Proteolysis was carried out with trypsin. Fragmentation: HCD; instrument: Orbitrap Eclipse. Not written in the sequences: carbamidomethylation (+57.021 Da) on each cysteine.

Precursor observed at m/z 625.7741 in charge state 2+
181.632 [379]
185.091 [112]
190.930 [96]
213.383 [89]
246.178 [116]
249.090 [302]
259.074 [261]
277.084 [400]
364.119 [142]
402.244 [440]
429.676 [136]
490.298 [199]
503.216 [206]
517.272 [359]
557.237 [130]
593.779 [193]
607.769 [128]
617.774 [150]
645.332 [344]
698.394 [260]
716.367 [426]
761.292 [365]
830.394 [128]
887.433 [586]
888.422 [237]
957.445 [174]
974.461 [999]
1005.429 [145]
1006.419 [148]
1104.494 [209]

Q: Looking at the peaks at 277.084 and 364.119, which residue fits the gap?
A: The two peaks differ by 87.035; this matches serine (S), residue mass 87.032.

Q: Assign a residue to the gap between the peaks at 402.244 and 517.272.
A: With a residue mass of 115.027, aspartate (D) matches the gap of 115.028.

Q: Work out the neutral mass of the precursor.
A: Take the m/z, subtract 1.00728, multiply what remains by 2, and you get 1249.534 Da.

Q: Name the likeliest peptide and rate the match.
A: M(+15.99)ESGNAQDNRL
Match confidence: confident, 99%
Could also be: -

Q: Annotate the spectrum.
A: y3 +NRL 402.244; y4 +D 517.272; y5 +Q 645.332; y6 +A 716.367; y8 +GN 887.433; y9 +S 974.461; b2 +M(+15.99)E 277.084; b3 +S 364.119; y9-NH3 957.445; b2-H2O 259.074; a2 249.090; precursor-CH4SO^2 593.779

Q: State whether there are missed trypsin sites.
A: The sequence shows 1: after R10.